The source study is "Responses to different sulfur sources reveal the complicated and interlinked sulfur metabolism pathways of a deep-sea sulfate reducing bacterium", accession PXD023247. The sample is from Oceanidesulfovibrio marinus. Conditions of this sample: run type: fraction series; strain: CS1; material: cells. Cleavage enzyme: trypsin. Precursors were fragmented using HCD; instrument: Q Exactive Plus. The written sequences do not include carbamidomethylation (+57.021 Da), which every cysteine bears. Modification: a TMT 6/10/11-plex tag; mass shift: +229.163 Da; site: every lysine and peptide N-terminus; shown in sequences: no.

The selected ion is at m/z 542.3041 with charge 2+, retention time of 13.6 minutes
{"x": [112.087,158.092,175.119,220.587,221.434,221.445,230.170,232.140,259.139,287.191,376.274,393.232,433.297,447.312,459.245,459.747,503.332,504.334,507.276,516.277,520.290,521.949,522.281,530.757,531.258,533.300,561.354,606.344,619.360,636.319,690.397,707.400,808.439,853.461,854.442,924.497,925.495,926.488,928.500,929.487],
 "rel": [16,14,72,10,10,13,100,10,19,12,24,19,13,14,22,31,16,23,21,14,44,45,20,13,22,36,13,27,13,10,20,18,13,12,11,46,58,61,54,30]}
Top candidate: GYGVTTTR
Est. probability: 0.99
Formula: C44[13C]4H79N12[15N]O15 | Theoretical neutral mass: 1082.5923 Da | Intensity explained: 32% | Bonds covered: 5 of 7 | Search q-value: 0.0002 | From protein: Thymidylate kinase (tmk, A0ABX6NF78) | Residues: 28-35 | Order taken from the database: Y2-G3
Annotation: 112.087: immonium R-NH3 | 158.092: y_1-NH3 | 175.119: y_1 | 230.170: cleaved tag | 259.139: y_2-NH3 | 287.191: b_1 | 507.276: b_3 | 533.300: precursor-H2O^2 | 606.344: b_4 | 808.439: b_6